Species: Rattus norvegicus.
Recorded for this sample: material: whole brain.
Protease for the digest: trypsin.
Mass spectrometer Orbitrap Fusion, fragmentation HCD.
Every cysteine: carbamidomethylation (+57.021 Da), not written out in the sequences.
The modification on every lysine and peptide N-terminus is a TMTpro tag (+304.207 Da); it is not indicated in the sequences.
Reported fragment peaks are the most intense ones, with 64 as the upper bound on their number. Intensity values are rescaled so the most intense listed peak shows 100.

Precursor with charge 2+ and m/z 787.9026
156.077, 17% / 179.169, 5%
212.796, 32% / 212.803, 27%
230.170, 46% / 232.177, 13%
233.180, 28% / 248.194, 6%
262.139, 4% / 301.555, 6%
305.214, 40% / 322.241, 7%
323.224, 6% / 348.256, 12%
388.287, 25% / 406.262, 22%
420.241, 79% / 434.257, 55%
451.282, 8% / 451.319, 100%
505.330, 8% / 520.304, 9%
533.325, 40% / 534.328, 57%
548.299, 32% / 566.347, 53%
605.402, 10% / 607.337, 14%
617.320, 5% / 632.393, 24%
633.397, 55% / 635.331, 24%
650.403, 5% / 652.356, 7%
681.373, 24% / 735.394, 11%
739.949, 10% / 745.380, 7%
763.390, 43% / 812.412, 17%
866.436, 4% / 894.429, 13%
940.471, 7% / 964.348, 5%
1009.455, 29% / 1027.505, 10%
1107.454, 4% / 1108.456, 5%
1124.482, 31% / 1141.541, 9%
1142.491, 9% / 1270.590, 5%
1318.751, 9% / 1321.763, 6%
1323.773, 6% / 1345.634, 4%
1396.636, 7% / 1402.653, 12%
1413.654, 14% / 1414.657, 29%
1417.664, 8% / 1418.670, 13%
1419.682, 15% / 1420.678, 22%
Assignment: ENSQMDDK, almost certain
Elemental formula: C52[13C]14H109N13[15N]4O24S
Monoisotopic mass: 1573.7903 Da
Share of listed intensity explained: 45%
Backbone bonds with an ion: 7 of 7
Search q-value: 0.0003
Order not fixed by the main ion series: none
Annotation: 305.21 cleaved tag, 406.26 a1, 434.26 b1, 451.32 y1, 520.30 a2, 548.30 b2, 566.35 y2, 607.34 a3, 617.32 b3-H2O, 635.33 b3, 681.37 y3, 735.39 a4, 745.38 b4-H2O, 763.39 b4, 812.41 y4, 866.44 a5, 894.43 b5, 940.47 y5, 1009.46 b6, 1027.51 y6, 1107.45 b7-NH3, 1108.46 b7-NH3 isotope, 1124.48 b7, 1141.54 y7